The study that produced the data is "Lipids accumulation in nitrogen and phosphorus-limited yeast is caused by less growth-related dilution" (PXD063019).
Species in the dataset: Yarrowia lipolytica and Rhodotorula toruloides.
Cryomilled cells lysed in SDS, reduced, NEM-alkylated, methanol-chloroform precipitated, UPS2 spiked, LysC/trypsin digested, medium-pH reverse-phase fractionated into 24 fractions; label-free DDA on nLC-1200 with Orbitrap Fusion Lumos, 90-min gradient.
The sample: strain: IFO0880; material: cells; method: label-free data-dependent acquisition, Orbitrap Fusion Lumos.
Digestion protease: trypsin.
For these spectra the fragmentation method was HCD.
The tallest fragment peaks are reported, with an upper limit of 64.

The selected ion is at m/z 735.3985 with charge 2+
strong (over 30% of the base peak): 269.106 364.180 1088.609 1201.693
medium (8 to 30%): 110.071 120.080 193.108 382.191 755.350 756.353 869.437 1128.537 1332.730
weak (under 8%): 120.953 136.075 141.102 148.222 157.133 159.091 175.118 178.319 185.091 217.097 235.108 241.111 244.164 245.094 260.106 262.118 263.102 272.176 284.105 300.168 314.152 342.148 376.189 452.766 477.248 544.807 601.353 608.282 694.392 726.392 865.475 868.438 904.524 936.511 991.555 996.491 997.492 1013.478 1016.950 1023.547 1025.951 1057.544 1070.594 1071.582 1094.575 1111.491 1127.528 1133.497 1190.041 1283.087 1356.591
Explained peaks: 110.071 -> immonium H, 120.080 -> immonium F, 175.118 -> y1, 185.091 -> internal PS, 241.111 -> a2, 269.106 -> b2, 364.180 -> b3-H2O, 382.191 -> b3, 452.766 -> y8^2+, 544.807 -> y10^2+, 601.353 -> y11^2+, 694.392 -> y6, 726.392 -> precursor-H2O^2+, 904.524 -> y8, 991.555 -> y9, 1070.594 -> y10-H2O, 1071.582 -> y10-NH3, 1088.609 -> y10, 1201.693 -> y11, 1332.730 -> y12
Match: HMLPSPITSIFAR - very strong
Modified residues: none
Monoisotopic mass: 1468.7861 Da
Bond coverage: 7 of 12
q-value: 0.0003
Order taken from the database: P6-I7, T8-A12
Apparently also in the isolation window: IC[Nethylmaleimide]MQLFMNTSR, charge 2, m/z 734.84; its peaks: 342.148 -> b2, 608.282 -> y5, 755.350 -> y6, 868.438 -> y7, 996.491 -> y8, 1127.528 -> y9